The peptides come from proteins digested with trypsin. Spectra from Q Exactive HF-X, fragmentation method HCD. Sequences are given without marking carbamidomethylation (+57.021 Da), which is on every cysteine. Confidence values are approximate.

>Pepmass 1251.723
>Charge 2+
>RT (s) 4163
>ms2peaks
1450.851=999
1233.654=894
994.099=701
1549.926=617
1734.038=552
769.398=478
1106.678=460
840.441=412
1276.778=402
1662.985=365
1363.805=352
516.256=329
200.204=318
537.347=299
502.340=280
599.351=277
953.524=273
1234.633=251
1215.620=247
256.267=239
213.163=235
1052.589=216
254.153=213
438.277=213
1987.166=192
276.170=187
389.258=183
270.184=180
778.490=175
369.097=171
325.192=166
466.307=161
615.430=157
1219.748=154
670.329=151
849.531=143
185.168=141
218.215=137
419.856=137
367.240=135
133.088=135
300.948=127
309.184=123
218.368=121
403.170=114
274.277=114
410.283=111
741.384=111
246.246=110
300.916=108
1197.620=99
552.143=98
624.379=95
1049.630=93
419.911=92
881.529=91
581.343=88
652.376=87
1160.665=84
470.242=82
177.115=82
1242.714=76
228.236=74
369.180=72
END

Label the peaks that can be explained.
276.170 (y2); 389.258 (y3); 502.340 (y4); 615.430 (y5); 778.490 (y6); 849.531 (y7); 1049.630 (y9); 1106.678 (y10); 1219.748 (y11); 1276.778 (y12); 1363.805 (y13); 1450.851 (y14); 1549.926 (y15); 1662.985 (y16); 1734.038 (y17); 1987.166 (y20); 994.099 (y20^2+); 213.163 (b2); 270.184 (b3); 516.256 (b5); 670.329 (b7); 769.398 (b8); 840.441 (b9); 953.524 (b10); 1052.589 (b11); 185.168 (a2); 1242.714 (prec-H2O^2+); 254.153 (int. PGV); 325.192 (int. PGVA); 369.180 (int. DPGV); 403.170 (int. VGMD); 438.277 (int. PGVAL); 537.347 (int. PGVALV)

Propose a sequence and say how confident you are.
LVGMDPGVALVSSGLGSLAYILITR
Certainty: high
Not ruled out: none found

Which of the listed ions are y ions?
y2, y3, y4, y5, y6, y7, y9, y10, y11, y12, y13, y14, y15, y16, y17 and y20.